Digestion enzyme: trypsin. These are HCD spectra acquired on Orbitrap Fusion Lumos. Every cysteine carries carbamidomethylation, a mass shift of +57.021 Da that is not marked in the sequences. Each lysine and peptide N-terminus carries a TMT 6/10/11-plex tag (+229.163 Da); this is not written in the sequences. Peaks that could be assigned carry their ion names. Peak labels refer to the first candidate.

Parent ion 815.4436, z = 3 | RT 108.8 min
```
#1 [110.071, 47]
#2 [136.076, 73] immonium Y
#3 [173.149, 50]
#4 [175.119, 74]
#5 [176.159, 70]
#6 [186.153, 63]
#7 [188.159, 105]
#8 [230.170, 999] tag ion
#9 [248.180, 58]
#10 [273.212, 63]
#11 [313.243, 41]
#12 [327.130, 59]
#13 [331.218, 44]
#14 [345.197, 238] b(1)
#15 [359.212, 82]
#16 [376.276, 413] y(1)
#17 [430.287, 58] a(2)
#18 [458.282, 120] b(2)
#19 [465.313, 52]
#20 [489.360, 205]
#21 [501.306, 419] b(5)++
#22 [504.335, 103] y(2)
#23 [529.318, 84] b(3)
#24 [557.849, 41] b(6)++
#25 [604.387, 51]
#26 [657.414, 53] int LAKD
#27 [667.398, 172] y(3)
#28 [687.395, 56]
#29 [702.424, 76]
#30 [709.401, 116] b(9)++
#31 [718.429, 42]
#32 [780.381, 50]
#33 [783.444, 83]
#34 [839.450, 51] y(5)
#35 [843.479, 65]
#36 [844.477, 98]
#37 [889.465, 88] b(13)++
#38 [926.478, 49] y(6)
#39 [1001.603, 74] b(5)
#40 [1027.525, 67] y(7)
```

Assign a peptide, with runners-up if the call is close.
{"DLAKDITSDTSGDYQK": "very high, 99%"}

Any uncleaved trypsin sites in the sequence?
Missed sites: 1, after K4.